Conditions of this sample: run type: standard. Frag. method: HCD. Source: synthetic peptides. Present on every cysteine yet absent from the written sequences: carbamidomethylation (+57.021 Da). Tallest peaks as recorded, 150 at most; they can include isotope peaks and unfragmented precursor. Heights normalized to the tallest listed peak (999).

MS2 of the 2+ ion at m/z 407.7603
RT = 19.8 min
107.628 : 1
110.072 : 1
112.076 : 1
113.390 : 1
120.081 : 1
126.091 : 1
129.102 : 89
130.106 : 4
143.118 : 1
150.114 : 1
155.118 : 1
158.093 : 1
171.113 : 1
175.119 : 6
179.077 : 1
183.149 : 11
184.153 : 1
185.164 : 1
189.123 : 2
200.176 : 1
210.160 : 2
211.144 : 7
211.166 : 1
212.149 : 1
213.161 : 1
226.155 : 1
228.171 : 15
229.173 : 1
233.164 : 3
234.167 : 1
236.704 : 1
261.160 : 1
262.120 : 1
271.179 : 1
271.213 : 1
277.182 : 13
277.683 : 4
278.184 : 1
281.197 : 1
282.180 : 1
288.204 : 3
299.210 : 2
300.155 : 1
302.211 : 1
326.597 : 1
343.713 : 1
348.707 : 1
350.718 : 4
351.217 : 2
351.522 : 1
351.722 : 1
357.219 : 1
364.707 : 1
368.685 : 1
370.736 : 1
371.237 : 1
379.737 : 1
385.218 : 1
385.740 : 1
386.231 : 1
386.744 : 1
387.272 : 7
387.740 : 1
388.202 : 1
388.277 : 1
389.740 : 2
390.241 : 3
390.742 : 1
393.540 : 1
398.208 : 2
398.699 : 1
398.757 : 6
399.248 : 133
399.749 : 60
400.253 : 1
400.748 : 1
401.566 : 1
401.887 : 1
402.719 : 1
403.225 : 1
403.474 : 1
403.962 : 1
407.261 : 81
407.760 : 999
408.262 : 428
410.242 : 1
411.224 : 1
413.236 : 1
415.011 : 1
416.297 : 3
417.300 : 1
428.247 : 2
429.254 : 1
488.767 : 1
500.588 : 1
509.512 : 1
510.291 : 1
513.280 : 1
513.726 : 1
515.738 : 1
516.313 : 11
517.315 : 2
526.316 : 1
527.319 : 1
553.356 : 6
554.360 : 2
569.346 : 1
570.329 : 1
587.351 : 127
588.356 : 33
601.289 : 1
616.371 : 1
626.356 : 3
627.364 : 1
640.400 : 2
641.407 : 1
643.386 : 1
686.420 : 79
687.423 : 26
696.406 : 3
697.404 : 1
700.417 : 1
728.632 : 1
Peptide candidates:
1. KVAEVLR (near certain, 99%)
Chemical formula: C36H67N11O10
Calculated monoisotopic mass: 813.5072 Da
Precursor error: -1.5 ppm
Backbone bonds with an ion: 6 of 6
Measured neutral mass: 813.506 Da
Order not fixed by the main ion series: none
Assignments:
407.760	parent^2+
408.262	parent^2+ iso1
399.248	parent-17^2+
587.351	y5
686.420	y6
399.749	parent-17^2+ iso1
588.356	y5 iso1
687.423	y6 iso1
228.171	b2
516.313	y4
387.272	y3
211.144	b2-17
398.757	parent-18^2+
175.119	y1
288.204	y2
517.315	y4 iso1
640.400	b6
210.160	b2-18
428.247	b4
299.210	b3
527.319	b5
200.176	a2
400.253	a4
229.173	b2 iso1
411.224	b4-17
282.180	b3-17
641.407	b6 iso1
388.277	y3 iso1
158.093	y1-17
343.713	y6^2+
300.155	internal VAE
171.113	internal VA
271.213	a3
271.179	y2-17
281.197	b3-18
570.329	y5-17
429.254	b4 iso1
510.291	b5-17
413.236	internal AEVL
410.242	b4-18
569.346	y5-18
143.118	internal VA-28
213.161	internal VL
212.149	b2-17 iso1
185.164	internal VL-28
211.166	b2-18 iso1